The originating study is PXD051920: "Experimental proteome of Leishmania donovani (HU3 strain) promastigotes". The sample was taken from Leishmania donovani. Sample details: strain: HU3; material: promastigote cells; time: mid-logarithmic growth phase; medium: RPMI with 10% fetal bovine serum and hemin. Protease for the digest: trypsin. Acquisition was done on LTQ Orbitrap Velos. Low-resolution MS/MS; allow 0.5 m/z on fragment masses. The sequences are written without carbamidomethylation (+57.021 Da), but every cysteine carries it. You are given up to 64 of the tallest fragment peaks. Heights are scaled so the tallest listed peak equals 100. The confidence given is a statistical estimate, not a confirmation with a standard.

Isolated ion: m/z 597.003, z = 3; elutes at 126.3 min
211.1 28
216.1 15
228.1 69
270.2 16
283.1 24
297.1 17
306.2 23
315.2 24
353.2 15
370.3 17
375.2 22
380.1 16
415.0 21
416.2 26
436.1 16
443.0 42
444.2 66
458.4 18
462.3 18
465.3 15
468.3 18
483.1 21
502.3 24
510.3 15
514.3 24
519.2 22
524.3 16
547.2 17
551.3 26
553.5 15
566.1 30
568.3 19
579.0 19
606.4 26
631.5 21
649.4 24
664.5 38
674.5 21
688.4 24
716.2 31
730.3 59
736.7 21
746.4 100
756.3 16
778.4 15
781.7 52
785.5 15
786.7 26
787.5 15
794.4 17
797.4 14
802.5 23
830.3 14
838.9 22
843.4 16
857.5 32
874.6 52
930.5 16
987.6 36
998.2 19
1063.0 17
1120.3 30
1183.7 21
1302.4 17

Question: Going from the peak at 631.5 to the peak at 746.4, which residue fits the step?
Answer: Here the gap is 114.9, a match for aspartate (D) with its residue mass of 115.0.

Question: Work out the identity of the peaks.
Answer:
m/z 502.3: y4
m/z 631.5: y5
m/z 746.4: y6
m/z 874.6: y7
m/z 987.6: y8
m/z 1183.7: y10
m/z 781.7: y13^2
m/z 228.1: b2
m/z 606.4: b5
m/z 802.5: b7
m/z 458.4: b8^2
m/z 857.5: y7-NH3
m/z 716.2: y12-H2O^2

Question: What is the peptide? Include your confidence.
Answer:
1. LNIQHPVLQDEELIK [very high, 99%]